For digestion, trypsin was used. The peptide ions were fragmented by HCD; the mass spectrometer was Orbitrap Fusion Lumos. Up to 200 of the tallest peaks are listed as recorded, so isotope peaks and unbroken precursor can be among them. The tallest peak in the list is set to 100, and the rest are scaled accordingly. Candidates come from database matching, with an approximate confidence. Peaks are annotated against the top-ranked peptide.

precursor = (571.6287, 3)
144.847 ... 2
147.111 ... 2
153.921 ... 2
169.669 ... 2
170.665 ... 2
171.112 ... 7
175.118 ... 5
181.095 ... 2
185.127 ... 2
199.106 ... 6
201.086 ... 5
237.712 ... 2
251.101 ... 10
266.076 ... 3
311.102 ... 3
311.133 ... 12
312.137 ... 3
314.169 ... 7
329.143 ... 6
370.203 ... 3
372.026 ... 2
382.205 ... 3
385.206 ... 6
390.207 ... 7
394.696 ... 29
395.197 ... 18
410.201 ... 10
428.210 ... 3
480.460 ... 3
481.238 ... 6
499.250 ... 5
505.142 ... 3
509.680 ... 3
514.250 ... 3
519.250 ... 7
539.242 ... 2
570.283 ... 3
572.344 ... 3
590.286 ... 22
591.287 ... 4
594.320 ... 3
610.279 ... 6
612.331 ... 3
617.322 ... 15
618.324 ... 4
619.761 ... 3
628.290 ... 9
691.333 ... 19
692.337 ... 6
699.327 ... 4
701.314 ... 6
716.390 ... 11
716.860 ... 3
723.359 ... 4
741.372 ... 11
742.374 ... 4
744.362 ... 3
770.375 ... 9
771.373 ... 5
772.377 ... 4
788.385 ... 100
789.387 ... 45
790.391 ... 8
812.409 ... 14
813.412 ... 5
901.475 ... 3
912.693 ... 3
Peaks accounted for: 175.12 y1, 390.21 y3, 519.25 y4, 590.29 y5, 691.33 y6, 788.39 y7, 394.70 y7++, 901.48 y8, 201.09 b2, 329.14 b3, 428.21 b4, 499.25 b5, 628.29 b6, 741.37 b7, 812.41 b8, 770.38 y7-H2O, 311.13 b3-H2O, 410.20 b4-H2O, 481.24 b5-H2O, 610.28 b6-H2O, 723.36 b7-H2O, 171.11 internal VA, 181.10 internal PT-H2O, 185.13 internal LA, 199.11 internal PT, 314.17 internal AEL, 370.20 internal AQVA, 385.21 internal AELA, 312.14 b3-H2O 13C, 395.20 y7++ 13C, 591.29 y5 13C, 692.34 y6 13C, 742.37 b7 13C, 771.37 y7-H2O 13C, 772.38 y7-H2O 13C2, 789.39 y7 13C, 790.39 y7 13C2, 813.41 b8 13C
First choice: EAQVAELAIPTAESQR
Assignment confidence: very high, 99%
Modified residues: none | Formula: C72H121N21O27 | Monoisotopic mass: 1711.8741 Da | Measured neutral mass: 1711.864 Da | Residues the ladder does not order: E1-A2, S14-Q15